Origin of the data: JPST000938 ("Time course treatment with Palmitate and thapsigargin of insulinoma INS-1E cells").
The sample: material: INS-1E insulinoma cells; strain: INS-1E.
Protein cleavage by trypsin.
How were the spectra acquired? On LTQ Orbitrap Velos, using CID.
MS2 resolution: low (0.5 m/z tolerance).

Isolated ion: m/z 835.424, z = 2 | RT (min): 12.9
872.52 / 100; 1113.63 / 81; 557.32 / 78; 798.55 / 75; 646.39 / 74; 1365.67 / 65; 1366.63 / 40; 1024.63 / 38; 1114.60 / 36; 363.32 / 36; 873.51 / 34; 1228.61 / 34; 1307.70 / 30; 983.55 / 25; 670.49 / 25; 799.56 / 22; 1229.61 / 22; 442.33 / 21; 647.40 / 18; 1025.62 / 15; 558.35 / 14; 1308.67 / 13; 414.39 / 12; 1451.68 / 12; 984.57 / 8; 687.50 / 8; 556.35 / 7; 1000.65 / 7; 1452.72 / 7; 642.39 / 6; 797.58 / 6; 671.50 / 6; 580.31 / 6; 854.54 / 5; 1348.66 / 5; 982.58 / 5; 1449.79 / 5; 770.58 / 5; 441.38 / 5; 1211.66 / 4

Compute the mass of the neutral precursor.
M = (m/z − 1.00728) × 2 = 1668.833 Da.

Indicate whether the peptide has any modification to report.
Yes; an iTRAQ 8-plex tag on the N-terminus.

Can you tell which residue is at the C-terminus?
Arginine, written R.

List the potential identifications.
[iTRAQ8plex]-HDLQPEPADSTR - 99%

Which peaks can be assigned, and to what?
363.32 -> y(3) | 646.39 -> y(6) | 872.52 -> y(8) | 1000.65 -> y(9) | 1113.63 -> y(10) | 1228.61 -> y(11) | 442.33 -> b(1) | 557.32 -> b(2) | 670.49 -> b(3) | 798.55 -> b(4) | 1024.63 -> b(6) | 1307.70 -> b(9) | 854.54 -> y(8)-H2O | 982.58 -> y(9)-H2O | 983.55 -> y(9)-NH3 | 1211.66 -> y(11)-NH3 | 414.39 -> a(1) | 642.39 -> a(3) | 770.58 -> a(4) | 558.35 -> b(2) 13C | 647.40 -> y(6) 13C | 671.50 -> b(3) 13C | 799.56 -> b(4) 13C | 873.51 -> y(8) 13C | 984.57 -> y(9)-NH3 13C | 1025.62 -> b(6) 13C | 1114.60 -> y(10) 13C | 1229.61 -> y(11) 13C | 1308.67 -> b(9) 13C

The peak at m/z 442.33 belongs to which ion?
m/z 442.33 = b(1); the first residue (H), charge 1+.